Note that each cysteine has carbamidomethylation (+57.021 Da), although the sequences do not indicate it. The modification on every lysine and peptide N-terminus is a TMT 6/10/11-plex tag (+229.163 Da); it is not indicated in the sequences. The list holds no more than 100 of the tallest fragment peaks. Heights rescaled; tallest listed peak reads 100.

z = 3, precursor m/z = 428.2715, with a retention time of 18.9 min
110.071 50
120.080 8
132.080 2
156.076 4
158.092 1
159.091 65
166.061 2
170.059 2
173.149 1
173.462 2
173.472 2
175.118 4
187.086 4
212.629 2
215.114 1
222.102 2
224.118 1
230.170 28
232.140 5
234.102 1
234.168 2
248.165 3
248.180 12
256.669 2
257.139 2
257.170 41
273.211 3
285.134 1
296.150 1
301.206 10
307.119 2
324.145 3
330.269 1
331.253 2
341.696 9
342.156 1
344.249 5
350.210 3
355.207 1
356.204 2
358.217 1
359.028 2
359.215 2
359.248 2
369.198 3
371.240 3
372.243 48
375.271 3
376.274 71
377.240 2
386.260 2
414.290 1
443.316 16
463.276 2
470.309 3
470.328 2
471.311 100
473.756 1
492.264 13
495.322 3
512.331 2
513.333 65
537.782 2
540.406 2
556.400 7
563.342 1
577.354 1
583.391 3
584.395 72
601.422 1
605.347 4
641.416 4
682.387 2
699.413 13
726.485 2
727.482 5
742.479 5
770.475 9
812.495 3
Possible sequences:
1. AAVLWHK 0.99
Mods: only the fixed ones
Chemical formula: C56[13C]8H101N13[15N]2O12
Calculated mass: 1281.7963 Da
Precursor mass error: -2.8 ppm
Protein match: Mediator of RNA polymerase II transcription subunit 31 (CTHT_0015060, G0S1W4)
Position in protein: 116-122
Taxon: Chaetomium thermophilum
Precursor neutral mass: 1281.793 Da
Stretches of unproven order: none
Ion assignments:
376.274,y_1+
513.333,y_2+
257.170,y_2++
699.413,y_3+
350.210,y_3++
812.495,y_4+
301.206,b_1+
372.243,b_2+
471.311,b_3+
584.395,b_4+
770.475,b_5+
359.248,y_1-NH3+
495.322,y_2-H2O+
682.387,y_3-NH3+
341.696,y_3-NH3++
273.211,a_1+
344.249,a_2+
443.316,a_3+
556.400,a_4+
742.479,a_5+
296.150,internal WH-CO
324.145,internal WH
110.071,imm. H
159.091,imm. W
230.170,intact tag

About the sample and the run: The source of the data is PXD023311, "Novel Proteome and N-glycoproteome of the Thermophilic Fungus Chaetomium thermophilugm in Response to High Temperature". Organism of origin: Thermochaetoides thermophila. The sample: strain: CGMCC 3.17990; material: mycelium; medium: CCM medium; time: 3 days growth; temperature: 30, 50 and 55 °C mixed in one TMT set; fraction: 12. Proteolysis: trypsin. Measured on Q Exactive Plus (HCD).